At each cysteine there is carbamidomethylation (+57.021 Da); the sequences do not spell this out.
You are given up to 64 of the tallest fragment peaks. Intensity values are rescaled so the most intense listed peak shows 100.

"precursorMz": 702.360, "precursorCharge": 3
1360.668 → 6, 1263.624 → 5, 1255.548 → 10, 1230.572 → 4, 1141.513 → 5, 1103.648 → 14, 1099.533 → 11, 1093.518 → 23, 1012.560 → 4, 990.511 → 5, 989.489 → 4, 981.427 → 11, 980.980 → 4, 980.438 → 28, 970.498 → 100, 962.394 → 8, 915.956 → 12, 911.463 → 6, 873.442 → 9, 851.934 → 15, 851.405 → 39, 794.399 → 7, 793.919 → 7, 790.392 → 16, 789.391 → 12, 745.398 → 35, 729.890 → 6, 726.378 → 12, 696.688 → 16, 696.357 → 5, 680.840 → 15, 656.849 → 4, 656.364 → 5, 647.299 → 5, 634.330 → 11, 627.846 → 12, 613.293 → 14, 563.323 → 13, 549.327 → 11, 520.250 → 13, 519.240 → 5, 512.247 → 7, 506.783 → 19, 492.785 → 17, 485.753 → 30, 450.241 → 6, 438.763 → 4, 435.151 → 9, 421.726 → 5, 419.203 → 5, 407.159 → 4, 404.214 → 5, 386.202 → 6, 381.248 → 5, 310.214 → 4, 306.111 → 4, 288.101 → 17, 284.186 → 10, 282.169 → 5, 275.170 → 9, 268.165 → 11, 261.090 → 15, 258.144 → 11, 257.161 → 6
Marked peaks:
- y2, 275.170
- y3, 404.214
- y4, 519.240
- y5, 647.299
- y8, 980.438
- y9, 1093.518
- y11, 1263.624
- y12, 1360.668
- y12++, 680.840
- b3, 419.203
- b4, 520.250
- b6, 745.398
- b7++, 421.726
- b8++, 450.241
- b9, 1012.560
- b9++, 506.783
- b10++, 563.323
- b11++, 627.846
- b12++, 656.364
- b13++, 729.890
- b14++, 793.919
- b16++, 915.956
- y2-H2O, 257.161
- y2-NH3, 258.144
- y3-H2O, 386.202
- y17-H2O++, 970.498
- precursor-H2O+++, 696.357
- precursor-NH3+++, 696.688
- int PGI, 268.165
- int PGIL, 381.248
Top candidate: FRDTPKPGILEGFQDEQK
Confidence: high, 99%
Also possible: n/a
Mods: none
Molecular formula: C94H145N25O30
Calculated monoisotopic mass: 2104.0589 Da
Intensity explained: 53%
Bonds covered: 13 of 17
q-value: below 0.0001
Apparently also in the isolation window: SSMEPFLTYSSR, 2+, precursor 702.83. Ions: b3 306.111, b4 435.151, y4 512.247, y5 613.293, y6 726.378, y7 873.442

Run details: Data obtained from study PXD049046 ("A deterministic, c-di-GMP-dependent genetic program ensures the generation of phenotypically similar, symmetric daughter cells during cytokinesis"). The specimen is from Myxococcus xanthus. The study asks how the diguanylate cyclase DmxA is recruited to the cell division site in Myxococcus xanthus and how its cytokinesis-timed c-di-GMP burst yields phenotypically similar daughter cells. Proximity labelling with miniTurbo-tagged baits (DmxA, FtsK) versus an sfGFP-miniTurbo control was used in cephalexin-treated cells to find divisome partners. The sample: material: cells; treatment: biotin 100 µM and cephalexin 35 µg/ml; time: 4 h; medium: 1% CTT liquid medium; extract: streptavidin enrichment of biotinylated proteins, on-bead tryptic digest. Protein digestion was performed with trypsin. Which instrument and fragmentation? Orbitrap Exploris 480 and HCD.